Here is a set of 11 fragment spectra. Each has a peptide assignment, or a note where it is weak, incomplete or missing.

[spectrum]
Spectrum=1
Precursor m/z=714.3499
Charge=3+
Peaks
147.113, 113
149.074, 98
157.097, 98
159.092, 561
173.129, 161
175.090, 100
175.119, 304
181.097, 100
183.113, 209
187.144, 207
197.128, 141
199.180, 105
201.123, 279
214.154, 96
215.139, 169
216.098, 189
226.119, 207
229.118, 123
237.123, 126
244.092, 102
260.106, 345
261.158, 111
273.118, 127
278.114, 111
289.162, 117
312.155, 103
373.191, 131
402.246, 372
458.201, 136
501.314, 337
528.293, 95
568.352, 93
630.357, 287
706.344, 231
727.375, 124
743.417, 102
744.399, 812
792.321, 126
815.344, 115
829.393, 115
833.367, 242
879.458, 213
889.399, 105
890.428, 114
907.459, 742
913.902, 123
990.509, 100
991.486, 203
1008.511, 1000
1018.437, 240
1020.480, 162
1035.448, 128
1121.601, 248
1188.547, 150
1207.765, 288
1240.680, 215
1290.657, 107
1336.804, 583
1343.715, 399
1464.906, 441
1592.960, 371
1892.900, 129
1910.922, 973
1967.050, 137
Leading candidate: VTEGGPYEWLTYNEVLNR at M+1 [almost certain, 99%]
Molecular formula: C97H142N24O31
Theoretical neutral mass: 2139.0273 Da
Explained intensity: 49%
Peak annotations: W immonium 159.092, a2 173.129, y1 175.119, b2-H2O 183.113, internal LT-CO 187.144, internal LT-H2O 197.128, b2 201.123, internal LT 215.139, internal NE-CO 216.098, internal EV 229.118, internal NE 244.092, internal YN 278.114, y2 289.162, b3-H2O 312.155, y3 402.246, y4 501.314, y5 630.357, y6-NH3 727.375, y6 744.399, b8 833.367, y7 907.459, y8-H2O 990.509, y8-NH3 991.486, y8 1008.511, y9 1121.601, y10-NH3 1290.657

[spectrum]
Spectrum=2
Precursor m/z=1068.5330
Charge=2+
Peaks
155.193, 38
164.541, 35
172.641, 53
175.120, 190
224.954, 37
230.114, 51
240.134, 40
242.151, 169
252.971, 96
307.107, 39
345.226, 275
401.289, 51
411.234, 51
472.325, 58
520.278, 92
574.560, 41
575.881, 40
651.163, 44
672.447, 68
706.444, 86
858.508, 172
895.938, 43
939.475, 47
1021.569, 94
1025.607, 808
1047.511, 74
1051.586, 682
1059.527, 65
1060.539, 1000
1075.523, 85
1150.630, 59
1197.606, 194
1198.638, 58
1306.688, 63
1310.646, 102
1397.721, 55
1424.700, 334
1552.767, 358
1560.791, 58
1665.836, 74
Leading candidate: IQTQLQNC(cam)EYGESIALLR [highly likely, 90%]
Molecular formula: C91H150N26O31S
Theoretical neutral mass: 2135.0681 Da
Explained intensity: 31%
Peak annotations: y1 175.120, b2 242.151, y3 401.289, y4 472.325, y6 672.447, y8 858.508, y16-NH3²⁺ 939.475, y9 1021.569, precursor-H2O²⁺ 1059.527, y10 1150.630, y11 1310.646, y12 1424.700, y13 1552.767, y14 1665.836

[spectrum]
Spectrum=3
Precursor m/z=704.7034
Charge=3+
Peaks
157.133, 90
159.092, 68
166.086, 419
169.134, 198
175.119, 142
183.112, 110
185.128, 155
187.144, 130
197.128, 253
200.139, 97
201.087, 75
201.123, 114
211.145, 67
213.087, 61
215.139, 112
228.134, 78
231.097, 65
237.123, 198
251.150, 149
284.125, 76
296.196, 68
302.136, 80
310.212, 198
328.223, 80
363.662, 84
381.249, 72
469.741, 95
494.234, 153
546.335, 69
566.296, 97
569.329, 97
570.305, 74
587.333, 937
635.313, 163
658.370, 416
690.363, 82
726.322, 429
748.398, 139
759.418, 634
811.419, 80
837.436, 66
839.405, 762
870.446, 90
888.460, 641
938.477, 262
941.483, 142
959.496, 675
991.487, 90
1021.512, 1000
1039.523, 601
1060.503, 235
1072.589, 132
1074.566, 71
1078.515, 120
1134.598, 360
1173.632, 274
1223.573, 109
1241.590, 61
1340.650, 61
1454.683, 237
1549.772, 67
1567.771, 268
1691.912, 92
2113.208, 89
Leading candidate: HLSVEC(cam)IVTLAETAPAMIR at M+1 [almost certain, 99%]
Molecular formula: C91H155N25O28S2
Theoretical neutral mass: 2110.0915 Da
Explained intensity: 71%
Peak annotations: internal LA-CO 157.133, y1 175.119, internal LS-H2O 183.112, internal LA 185.128, internal TL-CO 187.144, internal TL-H2O 197.128, internal AE 201.087, internal LS 201.123, internal ET-H2O 213.087, internal TL 215.139, internal ET 231.097, b2 251.150, internal AET-H2O 284.125, internal AET 302.136, b6²⁺ 363.662, b8²⁺ 469.741, b5 566.296, y5-NH3 570.305, y5 587.333, y6 658.370, b6 726.322, y7 759.418, b15²⁺ 811.419, b7 839.405, y8-H2O 870.446, y8 888.460, b8 938.477, y9-H2O 941.483, y9 959.496, b9-H2O 1021.512, b9 1039.523, y10 1072.589, b10-H2O 1134.598, y11 1173.632

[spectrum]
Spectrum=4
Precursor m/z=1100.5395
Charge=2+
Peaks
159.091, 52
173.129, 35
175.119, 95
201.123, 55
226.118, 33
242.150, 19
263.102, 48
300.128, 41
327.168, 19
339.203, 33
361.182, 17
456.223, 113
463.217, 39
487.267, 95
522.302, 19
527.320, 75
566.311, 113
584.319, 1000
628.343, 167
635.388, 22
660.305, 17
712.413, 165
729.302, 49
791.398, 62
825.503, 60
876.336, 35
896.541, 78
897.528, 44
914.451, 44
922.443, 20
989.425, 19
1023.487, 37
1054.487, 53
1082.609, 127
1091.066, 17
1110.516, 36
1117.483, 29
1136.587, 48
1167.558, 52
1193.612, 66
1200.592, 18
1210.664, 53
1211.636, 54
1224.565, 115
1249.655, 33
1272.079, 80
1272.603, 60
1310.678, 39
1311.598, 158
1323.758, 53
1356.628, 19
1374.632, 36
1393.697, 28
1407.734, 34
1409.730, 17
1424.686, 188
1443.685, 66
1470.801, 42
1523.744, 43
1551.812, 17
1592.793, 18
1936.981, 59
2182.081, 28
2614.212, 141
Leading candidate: FDYSSEFLQWALKPPGWK at M+1 [highly likely, 90%]
Molecular formula: C108H147N23O27
Theoretical neutral mass: 2198.0837 Da
Explained intensity: 43%
Peak annotations: W immonium 159.091, internal LQ 242.150, b2 263.102, y4 487.267, y5 584.319, y6 712.413, y7 825.503, b7 876.336, y8 896.541, b8 989.425, y9 1082.609, b9 1117.483, y10 1210.664, y11 1323.758, y12 1470.801, y16 1936.981

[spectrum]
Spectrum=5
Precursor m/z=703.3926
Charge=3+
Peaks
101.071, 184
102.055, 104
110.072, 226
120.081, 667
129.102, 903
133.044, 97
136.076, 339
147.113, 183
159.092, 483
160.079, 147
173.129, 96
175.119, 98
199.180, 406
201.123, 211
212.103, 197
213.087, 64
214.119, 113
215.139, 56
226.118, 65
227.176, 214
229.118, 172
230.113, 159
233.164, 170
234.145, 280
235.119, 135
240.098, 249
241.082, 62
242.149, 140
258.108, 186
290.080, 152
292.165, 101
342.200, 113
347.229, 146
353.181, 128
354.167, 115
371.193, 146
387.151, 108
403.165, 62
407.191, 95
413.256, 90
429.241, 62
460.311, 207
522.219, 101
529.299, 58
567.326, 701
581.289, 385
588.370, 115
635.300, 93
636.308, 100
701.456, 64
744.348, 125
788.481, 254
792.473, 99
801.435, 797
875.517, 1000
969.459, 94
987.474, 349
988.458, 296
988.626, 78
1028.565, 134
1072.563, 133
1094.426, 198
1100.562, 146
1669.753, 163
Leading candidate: QELIDYKDIISSLQLLSK at M+2 [highly likely, 90%]
Molecular formula: C95H160N22O31
Theoretical neutral mass: 2105.1620 Da
Explained intensity: 48%
Peak annotations: a1 101.071, E immonium 102.055, y1-H2O 129.102, Y immonium 136.076, y1 147.113, a2 230.113, y2 234.145, b2-H2O 240.098, b2-NH3 241.082, b2 258.108, internal LID 342.200, y3 347.229, b3-H2O 353.181, b3-NH3 354.167, b3 371.193, internal DYK 407.191, y4 460.311, internal DYKD 522.219, b5-H2O 581.289, y5 588.370, y6 701.456, b6-H2O 744.348, y7 788.481, y8 875.517, b8-H2O 987.474, b8-NH3 988.458, b9-H2O 1100.562

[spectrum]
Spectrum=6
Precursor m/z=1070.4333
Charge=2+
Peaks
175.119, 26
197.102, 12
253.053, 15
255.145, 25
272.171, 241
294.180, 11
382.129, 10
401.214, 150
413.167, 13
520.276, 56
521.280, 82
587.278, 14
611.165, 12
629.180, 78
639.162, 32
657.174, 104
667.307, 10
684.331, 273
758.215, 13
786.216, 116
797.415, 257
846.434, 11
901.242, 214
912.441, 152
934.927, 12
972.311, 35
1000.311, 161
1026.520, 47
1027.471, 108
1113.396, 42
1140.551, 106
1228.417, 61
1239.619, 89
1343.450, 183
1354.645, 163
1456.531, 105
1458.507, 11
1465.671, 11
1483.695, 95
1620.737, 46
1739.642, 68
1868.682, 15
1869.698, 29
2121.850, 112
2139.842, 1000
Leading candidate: C(pyrocam)EC(cam)SHEDVLDDLPADEPR [more likely than not, 70%]
Peak annotations: y1 175.119, y2-NH3 255.145, y2 272.171, y3 401.214, internal PADE 413.167, y5 587.278, a5 629.180, b5-H2O 639.162, b5 657.174, y6-NH3 667.307, y6 684.331, b6 786.216, y7 797.415, b7 901.242, y8 912.441, a8 972.311, b8 1000.311, y9 1027.471, b9 1113.396, y10 1140.551, b10 1228.417, y11 1239.619, b11 1343.450, y12 1354.645, b12 1456.531, y13-H2O 1465.671, y13 1483.695, y14 1620.737, b15 1739.642, b16 1868.682, b16 isotope 1869.698, precursor 2139.842

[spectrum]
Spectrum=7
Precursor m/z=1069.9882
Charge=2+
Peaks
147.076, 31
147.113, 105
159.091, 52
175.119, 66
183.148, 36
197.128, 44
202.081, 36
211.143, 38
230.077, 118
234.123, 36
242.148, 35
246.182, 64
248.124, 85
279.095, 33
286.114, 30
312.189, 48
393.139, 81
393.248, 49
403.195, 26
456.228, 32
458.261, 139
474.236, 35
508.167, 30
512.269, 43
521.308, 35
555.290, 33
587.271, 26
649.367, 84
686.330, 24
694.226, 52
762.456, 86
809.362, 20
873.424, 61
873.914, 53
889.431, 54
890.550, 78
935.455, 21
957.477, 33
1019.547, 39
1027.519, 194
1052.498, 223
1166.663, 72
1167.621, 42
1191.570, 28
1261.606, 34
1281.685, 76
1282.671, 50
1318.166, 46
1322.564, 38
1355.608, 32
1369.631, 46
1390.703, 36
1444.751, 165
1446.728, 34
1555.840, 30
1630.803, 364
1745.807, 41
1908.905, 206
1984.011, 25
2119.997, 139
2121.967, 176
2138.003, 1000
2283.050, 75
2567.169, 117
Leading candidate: NDYDGEYDFEKIQQFVK at M+1 [almost certain, 99%]
Molecular formula: C97H136N22O33
Theoretical neutral mass: 2136.9640 Da
Explained intensity: 33%
Peak annotations: y1 147.113, a2 202.081, b2 230.077, y2 246.182, b3 393.139, y3 393.248, b4 508.167, y4 521.308, y5 649.367, b6 694.226, y6 762.456, y14²⁺ 873.424, y7 890.550, y9 1166.663, y10 1281.685, y11 1444.751, y13 1630.803, y15 1908.905

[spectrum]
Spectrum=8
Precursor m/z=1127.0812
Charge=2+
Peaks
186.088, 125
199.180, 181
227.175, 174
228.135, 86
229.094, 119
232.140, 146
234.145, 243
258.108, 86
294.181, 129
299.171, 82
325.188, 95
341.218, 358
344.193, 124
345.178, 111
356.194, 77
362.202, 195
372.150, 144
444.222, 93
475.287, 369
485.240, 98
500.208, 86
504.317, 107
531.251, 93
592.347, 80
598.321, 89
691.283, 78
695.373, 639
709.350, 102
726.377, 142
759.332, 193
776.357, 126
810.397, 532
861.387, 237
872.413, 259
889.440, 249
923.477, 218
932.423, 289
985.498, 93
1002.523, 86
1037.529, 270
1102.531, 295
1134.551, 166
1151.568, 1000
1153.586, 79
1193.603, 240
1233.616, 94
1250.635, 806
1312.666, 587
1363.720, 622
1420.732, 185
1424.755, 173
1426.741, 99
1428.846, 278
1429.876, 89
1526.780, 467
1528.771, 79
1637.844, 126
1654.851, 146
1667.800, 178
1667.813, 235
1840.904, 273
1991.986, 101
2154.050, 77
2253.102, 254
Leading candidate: IINAGEQYLVNNIDGYLQSK at M+1 [almost certain, 99%]
Molecular formula: C100H158N26O33
Theoretical neutral mass: 2251.1485 Da
Explained intensity: 65%
Peak annotations: internal NA 186.088, a2 199.180, b2 227.175, internal IN 228.135, internal NN 229.094, y2 234.145, internal EQ 258.108, internal INA 299.171, b3 341.218, y3-H2O 344.193, y3-NH3 345.178, internal INAG 356.194, y3 362.202, internal NAGE 372.150, y4 475.287, b6 598.321, y6 695.373, b7-NH3 709.350, b7 726.377, y7 810.397, b8-NH3 872.413, b8 889.440, y8 923.477, b9-NH3 985.498, b9 1002.523, y9 1037.529, y10-NH3 1134.551, y10 1151.568, y11-NH3 1233.616, y11 1250.635, y12 1363.720, b13-H2O 1424.755, y13 1526.780, y14 1654.851, y16 1840.904

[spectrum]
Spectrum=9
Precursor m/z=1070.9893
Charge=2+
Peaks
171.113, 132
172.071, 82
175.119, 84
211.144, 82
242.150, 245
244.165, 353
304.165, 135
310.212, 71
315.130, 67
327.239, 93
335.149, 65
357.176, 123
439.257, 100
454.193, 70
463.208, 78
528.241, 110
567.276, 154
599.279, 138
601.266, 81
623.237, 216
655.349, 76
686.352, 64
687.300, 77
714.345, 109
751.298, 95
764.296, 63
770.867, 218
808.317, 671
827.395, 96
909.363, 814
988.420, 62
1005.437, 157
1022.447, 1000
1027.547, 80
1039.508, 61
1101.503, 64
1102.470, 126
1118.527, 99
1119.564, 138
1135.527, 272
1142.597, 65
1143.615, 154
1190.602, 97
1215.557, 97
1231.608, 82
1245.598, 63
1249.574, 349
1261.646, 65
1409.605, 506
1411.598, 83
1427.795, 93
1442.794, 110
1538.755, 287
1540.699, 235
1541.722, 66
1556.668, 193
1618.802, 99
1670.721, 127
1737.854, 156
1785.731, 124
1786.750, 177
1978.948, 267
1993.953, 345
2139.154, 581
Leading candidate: IGAIDNFC(cam)NILTGQC(cam)QC(cam)R at M+1 [almost certain, 99%]
Molecular formula: C87H142N28O29S3
Theoretical neutral mass: 2138.9660 Da
Explained intensity: 53%
Peak annotations: b2 171.113, y1 175.119, b3 242.150, y2 335.149, internal GAID 357.176, y3 463.208, b6-NH3 567.276, y4 623.237, b7-NH3 714.345, y5 751.298, y6 808.317, y7 909.363, b9-NH3 988.420, b9 1005.437, y8 1022.447, b10-NH3 1101.503, b10 1118.527, y9 1135.527, b11 1231.608, y10 1249.574, y11 1409.605, y12 1556.668, y13 1670.721, y14 1785.731, y14 isotope 1786.750

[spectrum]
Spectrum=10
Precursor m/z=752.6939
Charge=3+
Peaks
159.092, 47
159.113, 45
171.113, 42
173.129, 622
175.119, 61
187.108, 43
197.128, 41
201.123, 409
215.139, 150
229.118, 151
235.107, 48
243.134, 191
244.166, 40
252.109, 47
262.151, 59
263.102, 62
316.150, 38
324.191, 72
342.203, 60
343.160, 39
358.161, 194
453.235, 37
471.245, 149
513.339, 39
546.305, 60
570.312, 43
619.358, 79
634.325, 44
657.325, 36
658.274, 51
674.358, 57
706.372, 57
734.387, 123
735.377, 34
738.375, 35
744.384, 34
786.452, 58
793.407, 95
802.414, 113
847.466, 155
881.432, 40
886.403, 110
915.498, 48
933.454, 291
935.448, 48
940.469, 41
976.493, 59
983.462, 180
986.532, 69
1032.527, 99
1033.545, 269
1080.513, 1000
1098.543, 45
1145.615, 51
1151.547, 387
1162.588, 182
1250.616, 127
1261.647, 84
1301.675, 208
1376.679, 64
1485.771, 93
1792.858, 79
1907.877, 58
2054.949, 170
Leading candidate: TVFDAEDNLVAPPHDIDC(cam)VK at M+1 [highly likely, 90%]
Molecular formula: C98H151N25O34S
Theoretical neutral mass: 2254.0576 Da
Explained intensity: 47%
Peak annotations: internal VA 171.113, a2 173.129, b2 201.123, internal DI 229.118, internal FD-CO 235.107, internal FD 263.102, internal DNL 343.160, y5 634.325, y7 886.403, y8 983.462, y9 1080.513, y10 1151.547, y11 1250.616, y16 1792.858, y17 1907.877, y18 2054.949

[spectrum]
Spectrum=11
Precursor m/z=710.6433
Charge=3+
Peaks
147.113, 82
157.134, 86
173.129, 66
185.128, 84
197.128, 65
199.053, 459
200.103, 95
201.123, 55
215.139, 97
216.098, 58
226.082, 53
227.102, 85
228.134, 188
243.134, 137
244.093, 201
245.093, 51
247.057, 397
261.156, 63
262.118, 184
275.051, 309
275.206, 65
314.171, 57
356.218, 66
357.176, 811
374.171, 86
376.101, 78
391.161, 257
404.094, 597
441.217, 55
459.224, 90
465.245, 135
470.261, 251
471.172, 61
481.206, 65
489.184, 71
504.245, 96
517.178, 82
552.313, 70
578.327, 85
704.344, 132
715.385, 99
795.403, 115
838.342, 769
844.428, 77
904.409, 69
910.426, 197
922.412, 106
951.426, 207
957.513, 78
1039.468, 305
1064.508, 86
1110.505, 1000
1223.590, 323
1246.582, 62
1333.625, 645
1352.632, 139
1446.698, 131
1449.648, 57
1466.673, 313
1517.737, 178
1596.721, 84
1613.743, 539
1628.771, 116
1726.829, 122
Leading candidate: C(pyrocam)MELFNEIAEDQDNYKK [more likely than not, 75%]
Peak annotations: y1 147.113, internal IA-CO 157.134, internal IA 185.128, internal EL-CO 215.139, internal NE-CO 216.098, internal NE-H2O 226.082, internal EL 243.134, internal NE 244.093, a2 247.057, internal FN 262.118, b2 275.051, y2 275.206, internal EIA 314.171, internal NEI 357.176, internal MEL 374.171, a3 376.101, internal FNE 391.161, b3 404.094, a4 489.184, internal ELFN 504.245, b4 517.178, y4 552.313, y6 795.403, y7 910.426, y8 1039.468, y9 1110.505, y10 1223.590, y11 1352.632, y12-NH3 1449.648, y12 1466.673, y13-NH3 1596.721, y13 1613.743, y14 1726.829

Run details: Origin (species): Nematostella vectensis. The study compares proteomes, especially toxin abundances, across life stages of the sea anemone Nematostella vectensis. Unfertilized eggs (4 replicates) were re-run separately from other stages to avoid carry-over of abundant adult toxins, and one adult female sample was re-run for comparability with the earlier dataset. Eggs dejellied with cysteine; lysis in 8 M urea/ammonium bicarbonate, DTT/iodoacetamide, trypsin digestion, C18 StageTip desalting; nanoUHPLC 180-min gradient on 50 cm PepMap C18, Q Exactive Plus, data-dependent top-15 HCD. Enzymatic digestion was performed using trypsin. Note that fragments of known charge are reported as if singly charged.